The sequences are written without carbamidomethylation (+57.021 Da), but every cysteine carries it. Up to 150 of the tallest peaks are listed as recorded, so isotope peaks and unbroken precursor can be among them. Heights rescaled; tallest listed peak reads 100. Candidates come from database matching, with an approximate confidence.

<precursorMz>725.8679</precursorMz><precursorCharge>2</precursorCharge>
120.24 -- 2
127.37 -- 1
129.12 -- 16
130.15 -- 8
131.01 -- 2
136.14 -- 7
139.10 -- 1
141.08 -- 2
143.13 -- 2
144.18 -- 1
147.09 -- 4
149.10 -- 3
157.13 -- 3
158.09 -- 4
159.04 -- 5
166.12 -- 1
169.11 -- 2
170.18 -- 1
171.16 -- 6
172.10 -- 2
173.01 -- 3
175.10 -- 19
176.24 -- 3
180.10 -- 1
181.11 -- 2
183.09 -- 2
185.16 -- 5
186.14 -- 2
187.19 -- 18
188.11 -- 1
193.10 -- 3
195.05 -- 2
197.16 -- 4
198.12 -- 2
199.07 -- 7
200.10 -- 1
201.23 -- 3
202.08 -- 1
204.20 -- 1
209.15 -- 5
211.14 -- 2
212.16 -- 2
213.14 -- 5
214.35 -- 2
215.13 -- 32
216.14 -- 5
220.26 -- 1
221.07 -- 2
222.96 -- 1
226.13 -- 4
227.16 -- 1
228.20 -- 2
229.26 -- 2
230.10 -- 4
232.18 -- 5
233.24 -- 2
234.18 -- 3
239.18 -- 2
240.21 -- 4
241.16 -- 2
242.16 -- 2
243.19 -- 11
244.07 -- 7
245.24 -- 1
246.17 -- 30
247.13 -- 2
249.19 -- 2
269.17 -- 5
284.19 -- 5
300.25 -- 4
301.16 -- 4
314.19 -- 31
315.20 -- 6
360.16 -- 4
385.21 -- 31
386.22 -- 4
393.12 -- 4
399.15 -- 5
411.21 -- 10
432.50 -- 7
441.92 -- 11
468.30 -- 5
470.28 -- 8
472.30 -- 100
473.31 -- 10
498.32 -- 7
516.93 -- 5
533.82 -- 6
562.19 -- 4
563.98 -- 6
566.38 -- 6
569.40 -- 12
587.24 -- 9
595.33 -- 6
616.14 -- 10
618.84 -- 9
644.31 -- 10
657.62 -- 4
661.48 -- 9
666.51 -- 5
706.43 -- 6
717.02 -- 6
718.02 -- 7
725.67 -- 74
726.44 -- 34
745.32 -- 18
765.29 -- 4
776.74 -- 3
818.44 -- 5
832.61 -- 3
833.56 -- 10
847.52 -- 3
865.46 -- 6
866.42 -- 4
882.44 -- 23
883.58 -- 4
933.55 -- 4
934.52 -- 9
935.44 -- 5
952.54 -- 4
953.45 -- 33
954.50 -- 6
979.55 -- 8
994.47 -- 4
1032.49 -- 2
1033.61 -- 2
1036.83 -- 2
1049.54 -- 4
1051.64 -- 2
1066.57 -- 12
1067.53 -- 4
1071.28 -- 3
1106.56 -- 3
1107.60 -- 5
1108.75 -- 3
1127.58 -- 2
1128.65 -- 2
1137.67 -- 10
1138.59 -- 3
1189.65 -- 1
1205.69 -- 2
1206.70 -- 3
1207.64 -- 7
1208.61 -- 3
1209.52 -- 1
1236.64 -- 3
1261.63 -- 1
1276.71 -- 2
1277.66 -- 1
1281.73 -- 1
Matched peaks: 175.10 is y1 | 246.17 is y2 | 472.30 is y4 | 587.24 is y5 | 644.31 is y6 | 745.32 is y7 | 882.44 is y8 | 441.92 is y8++ | 953.45 is y9 | 1066.57 is y10 | 1137.67 is y11 | 1236.64 is y12 | 618.84 is y12++ | 215.13 is b2 | 314.19 is b3 | 385.21 is b4 | 498.32 is b5 | 569.40 is b6 | 706.43 is b7 | 979.55 is b10 | 157.13 is y1-H2O | 158.09 is y1-NH3 | 228.20 is y2-H2O | 1049.54 is y10-NH3 | 197.16 is b2-H2O | 187.19 is a2 | 470.28 is a5 | 386.22 is b4 13C | 473.31 is y4 13C | 883.58 is y8 13C | 954.50 is y9 13C | 1067.53 is y10 13C | 1138.59 is y11 13C
Match: DVVALAHTGDPEAR
Probability: 99%
Mods: none | Chemical formula: C61H99N19O22 | Precursor error: +0.0 ppm | Explained intensity: 48% | Cleavages seen: 11 of 13 | Order not shown by the fragments: D1-V2, P11-E12

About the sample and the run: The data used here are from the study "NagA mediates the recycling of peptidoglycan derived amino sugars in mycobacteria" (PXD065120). Organism: Mycolicibacterium smegmatis. Cells grown in 7H9 to OD600 0.8, lysed by lysozyme, bead-beating and sonication; proteins run briefly on SDS-PAGE, in-gel trypsin digestion; nanoLC on Orbitrap Fusion, HCD, label-free. Recorded for this sample: material: whole cells; medium: Middlebrook 7H9; time: mid-exponential phase (OD600 0.8); genotype: wild type. Proteins were subjected to digestion with trypsin. The instrument in this experiment was Orbitrap Fusion. Fragment masses are of low resolution, good to about 0.5 m/z.